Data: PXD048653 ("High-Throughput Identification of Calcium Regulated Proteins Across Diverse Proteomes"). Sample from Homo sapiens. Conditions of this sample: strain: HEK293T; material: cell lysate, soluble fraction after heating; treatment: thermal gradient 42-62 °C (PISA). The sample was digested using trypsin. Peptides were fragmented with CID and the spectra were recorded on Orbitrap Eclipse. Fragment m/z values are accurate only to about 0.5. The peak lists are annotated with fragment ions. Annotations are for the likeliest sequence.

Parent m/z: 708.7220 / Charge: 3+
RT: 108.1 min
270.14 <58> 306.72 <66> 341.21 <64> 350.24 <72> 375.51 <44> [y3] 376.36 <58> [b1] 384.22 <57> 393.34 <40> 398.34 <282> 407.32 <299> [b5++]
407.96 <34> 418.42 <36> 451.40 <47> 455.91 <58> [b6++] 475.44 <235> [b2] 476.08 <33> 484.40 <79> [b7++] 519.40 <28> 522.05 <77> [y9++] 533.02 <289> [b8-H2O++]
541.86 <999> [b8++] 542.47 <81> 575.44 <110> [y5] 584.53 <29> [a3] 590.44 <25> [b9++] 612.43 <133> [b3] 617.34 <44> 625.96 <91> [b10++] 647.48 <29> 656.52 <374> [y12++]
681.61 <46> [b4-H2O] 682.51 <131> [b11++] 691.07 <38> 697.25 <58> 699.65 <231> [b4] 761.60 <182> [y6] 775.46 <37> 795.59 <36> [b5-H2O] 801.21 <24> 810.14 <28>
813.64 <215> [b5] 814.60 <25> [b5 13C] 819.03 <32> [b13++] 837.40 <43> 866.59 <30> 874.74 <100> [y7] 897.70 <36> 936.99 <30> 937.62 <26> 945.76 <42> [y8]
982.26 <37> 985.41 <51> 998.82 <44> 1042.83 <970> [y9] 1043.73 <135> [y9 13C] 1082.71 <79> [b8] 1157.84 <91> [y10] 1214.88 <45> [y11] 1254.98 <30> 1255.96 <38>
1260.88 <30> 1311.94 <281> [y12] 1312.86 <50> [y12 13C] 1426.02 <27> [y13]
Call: (tmtpro)-AVHSNPGDPALWSLLSR
ID confidence: firm
Modifications: a TMTpro tag on the N-terminus; Elemental formula: C89[13C]7H151N25[15N]2O27; Error: -0.3 ppm; Backbone bonds with an ion: 14 of 16; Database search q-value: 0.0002; Organism: Homo sapiens; Measured neutral mass: 2123.144 Da